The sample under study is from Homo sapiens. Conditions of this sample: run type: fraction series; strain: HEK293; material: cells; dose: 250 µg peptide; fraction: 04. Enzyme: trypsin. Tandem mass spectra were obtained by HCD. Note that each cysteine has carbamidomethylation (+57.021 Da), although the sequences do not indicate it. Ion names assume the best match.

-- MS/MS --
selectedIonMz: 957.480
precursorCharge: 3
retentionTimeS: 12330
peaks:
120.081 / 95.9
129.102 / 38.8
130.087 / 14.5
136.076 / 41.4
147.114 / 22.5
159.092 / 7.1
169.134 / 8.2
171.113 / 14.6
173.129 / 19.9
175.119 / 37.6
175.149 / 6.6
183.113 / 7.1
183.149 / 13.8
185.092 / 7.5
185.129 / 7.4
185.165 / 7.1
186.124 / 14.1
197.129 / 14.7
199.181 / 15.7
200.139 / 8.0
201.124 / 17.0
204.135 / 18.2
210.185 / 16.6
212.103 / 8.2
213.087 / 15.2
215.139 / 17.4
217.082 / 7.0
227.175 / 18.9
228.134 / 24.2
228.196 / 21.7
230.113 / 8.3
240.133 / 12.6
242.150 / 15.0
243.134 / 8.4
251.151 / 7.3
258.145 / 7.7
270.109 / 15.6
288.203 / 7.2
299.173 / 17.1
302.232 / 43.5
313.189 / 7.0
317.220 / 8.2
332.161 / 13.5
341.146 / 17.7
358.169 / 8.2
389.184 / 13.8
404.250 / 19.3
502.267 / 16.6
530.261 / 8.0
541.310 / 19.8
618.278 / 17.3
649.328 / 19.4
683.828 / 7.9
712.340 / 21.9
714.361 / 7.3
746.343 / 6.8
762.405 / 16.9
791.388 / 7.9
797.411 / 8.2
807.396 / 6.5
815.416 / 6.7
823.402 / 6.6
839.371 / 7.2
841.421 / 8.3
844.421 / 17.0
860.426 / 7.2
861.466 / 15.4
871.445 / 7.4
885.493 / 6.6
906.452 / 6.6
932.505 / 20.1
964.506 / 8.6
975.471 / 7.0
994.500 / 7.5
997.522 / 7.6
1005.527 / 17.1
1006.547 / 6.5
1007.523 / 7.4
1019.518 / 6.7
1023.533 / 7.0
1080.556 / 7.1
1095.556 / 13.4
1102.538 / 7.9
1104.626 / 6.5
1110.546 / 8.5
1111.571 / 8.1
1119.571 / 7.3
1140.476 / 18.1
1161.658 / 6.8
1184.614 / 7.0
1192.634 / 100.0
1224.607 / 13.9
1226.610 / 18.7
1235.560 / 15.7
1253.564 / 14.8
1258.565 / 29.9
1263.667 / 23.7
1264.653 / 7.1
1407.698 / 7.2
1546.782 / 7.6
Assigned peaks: 175.119: y1, 649.328: y6, 762.405: y7, 861.466: y8, 932.505: y9, 1192.634: y11, 1263.667: y12, 1140.476: b10, 1253.564: b11, 683.828: b12²⁺, 712.340: b13²⁺, 1111.571: b21²⁺, 1023.533: y20-H2O²⁺, 1235.560: b11-H2O, 618.278: b11-H2O²⁺, 242.150: int. LGA, 313.189: int. GALA, 332.161: int. APY, 136.076: immonium Y
Peptide call: [+43.0058]-NLNPHSTMDSILGALAPYAVLSSSNVR [90%]
PTMs: carbamylation on the N-terminus
Elemental formula: C123H200N36O41S
Monoisotopic mass: 2869.4392 Da
Backbone bonds with an ion: 11 of 26
Source protein: RNA-binding protein 10 (RBM10, P98175)
Residues: 306-332
Measured neutral mass: 2869.418 Da
Order taken from the database: N1-S10, A14-L15, P17-Y18, S22-V26